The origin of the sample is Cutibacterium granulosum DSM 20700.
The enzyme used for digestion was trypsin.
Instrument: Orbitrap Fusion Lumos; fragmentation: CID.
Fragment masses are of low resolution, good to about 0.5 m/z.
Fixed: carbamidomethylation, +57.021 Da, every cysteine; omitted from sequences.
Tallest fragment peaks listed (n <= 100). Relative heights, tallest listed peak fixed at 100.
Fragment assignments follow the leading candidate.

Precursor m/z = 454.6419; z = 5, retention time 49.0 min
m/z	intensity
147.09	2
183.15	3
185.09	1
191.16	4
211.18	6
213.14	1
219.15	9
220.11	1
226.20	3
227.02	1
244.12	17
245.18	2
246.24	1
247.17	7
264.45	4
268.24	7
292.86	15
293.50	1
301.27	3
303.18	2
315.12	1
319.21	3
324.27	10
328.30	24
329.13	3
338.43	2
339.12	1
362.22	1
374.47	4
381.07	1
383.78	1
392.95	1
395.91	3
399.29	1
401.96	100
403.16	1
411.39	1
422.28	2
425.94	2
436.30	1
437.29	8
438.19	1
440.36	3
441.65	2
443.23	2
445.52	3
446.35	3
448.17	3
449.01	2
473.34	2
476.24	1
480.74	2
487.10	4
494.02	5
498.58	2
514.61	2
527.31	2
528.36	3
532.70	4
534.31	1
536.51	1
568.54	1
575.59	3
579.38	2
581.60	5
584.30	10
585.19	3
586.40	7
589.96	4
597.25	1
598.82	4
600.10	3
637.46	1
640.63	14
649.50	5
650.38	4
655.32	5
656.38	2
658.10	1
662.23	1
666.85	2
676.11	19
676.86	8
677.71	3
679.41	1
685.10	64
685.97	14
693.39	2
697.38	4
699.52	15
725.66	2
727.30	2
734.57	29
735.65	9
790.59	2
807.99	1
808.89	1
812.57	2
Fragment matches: y6^2 at 292.86; y3 at 303.18; y7^2 at 328.30; y8^2 at 401.96; y4 at 440.36; y5 at 527.31; y6 at 584.30; y6 iso1 at 585.19; y7 at 655.32; y7 iso1 at 656.38; b12^2 at 685.10; b13^2 at 734.57
Call: LREEFDIHGVTAVFAGSHGVK, probability 0.99
Mods: none
Chemical formula: C102H157N29O30
Calculated mass: 2268.1651 Da
Precursor error: +3.5 ppm
Share of listed intensity explained: 46%
Bonds covered: 7 of 20
Source protein: Glycosyltransferase, group 1 family protein (H641_03727, U1GGB8)
Protein positions: 614-634
Observed mass: 2268.173 Da
Stretches of unproven order: L1-A12, G19-K21